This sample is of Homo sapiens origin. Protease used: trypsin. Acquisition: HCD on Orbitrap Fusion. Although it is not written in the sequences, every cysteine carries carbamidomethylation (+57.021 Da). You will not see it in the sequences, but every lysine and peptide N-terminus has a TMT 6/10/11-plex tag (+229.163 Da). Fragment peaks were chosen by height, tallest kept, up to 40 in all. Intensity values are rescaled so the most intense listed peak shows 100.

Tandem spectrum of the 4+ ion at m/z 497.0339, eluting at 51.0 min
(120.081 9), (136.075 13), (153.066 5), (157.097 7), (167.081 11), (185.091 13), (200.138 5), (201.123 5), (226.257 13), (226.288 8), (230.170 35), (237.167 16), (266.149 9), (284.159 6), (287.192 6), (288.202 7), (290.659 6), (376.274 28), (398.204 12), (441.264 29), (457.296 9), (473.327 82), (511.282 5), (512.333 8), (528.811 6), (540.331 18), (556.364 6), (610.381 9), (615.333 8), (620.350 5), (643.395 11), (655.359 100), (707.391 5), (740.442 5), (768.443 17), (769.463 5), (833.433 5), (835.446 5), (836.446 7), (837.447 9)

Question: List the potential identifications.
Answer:
* GPGVDLPSVNLSM(+15.99)PK [high, 99%]

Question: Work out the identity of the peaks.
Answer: int(GV) at 157.097, int(PS-H2O) at 167.081, int(PS) at 185.091, int(LS) at 201.123, intact tag at 230.170, y2++ at 237.167, int(PSV-H2O) at 266.149, int(PSV) at 284.159, b1+ at 287.192, y1+ at 376.274, int(PSVN) at 398.204, b3+ at 441.264, y2+ at 473.327, int(PSVNL) at 511.282, b4+ at 540.331, y3-CH4SO+ at 556.364, y4-CH4SO+ at 643.395, b5+ at 655.359, y4+ at 707.391, a6+ at 740.442, b6+ at 768.443